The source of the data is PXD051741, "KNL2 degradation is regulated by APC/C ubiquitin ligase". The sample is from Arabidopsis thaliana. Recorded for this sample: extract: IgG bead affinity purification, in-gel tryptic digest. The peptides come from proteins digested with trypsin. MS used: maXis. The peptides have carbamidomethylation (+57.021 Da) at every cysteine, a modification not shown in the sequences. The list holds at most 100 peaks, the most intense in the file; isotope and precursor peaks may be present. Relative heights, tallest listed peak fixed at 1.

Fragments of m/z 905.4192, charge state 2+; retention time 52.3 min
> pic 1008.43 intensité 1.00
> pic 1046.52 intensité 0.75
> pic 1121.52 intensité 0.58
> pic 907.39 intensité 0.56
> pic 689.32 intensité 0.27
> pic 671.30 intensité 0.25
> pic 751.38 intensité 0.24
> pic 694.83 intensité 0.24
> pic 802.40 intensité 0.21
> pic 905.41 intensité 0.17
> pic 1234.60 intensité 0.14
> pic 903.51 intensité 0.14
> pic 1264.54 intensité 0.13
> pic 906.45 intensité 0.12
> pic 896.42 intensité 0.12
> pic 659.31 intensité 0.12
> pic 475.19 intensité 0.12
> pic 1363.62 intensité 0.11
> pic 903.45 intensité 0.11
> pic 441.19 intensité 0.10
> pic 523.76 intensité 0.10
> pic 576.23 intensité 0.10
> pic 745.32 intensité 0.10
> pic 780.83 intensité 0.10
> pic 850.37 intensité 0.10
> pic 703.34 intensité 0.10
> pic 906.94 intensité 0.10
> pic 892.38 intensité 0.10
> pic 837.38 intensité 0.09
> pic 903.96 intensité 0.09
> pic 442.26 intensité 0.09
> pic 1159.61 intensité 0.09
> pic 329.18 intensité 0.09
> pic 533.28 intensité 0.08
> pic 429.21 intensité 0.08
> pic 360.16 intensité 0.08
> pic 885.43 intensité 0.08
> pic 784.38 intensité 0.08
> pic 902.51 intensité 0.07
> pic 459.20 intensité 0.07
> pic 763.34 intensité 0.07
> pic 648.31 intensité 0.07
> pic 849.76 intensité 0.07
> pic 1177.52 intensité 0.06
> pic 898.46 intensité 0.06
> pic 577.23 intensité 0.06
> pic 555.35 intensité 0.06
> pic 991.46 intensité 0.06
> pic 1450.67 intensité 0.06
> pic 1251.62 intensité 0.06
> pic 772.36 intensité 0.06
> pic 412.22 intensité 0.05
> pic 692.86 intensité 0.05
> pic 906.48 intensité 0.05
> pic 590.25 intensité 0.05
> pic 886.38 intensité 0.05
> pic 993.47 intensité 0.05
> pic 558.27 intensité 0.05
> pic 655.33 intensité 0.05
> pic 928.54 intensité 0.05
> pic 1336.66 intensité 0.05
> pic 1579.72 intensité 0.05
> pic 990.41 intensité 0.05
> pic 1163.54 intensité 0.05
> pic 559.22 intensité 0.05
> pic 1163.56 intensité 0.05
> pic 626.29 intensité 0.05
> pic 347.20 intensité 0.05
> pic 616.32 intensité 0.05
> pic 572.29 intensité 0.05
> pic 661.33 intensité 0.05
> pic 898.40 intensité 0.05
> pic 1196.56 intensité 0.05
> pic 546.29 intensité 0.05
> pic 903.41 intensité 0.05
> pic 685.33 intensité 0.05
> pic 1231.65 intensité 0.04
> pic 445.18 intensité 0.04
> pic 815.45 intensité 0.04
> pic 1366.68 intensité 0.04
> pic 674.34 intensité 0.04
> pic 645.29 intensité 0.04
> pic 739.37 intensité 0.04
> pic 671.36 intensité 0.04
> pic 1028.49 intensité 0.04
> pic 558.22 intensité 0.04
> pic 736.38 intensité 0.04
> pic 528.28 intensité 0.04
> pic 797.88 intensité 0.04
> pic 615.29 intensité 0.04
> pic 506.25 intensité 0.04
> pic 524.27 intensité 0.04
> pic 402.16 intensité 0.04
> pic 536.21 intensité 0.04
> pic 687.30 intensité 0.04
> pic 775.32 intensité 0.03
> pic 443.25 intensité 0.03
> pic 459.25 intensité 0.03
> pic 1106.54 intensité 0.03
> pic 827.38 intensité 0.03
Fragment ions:
347.20 y3
533.28 y4
648.31 y5
763.34 y6
850.37 y7
907.39 y8
1008.43 y9
1121.52 y10
1234.60 y11
1450.67 y13
1579.72 y14
360.16 b3
475.19 b4
576.23 b5
689.32 b6
802.40 b7
903.45 b8
745.32 y6-H2O
558.22 b5-H2O
671.30 b6-H2O
885.43 b8-H2O
896.42 parent-H2O²⁺
905.41 parent²⁺
443.25 internal DTLI
459.20 internal EDTL
577.23 b5 iso1
Putative peptide: MVEDTLITGSDDWTAR, confident, 99%
Intensity explained: 45%; Bonds covered: 12 of 15; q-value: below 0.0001; Neutral mass: 1808.824 Da; Order taken from the database: M1-V2, T14-R16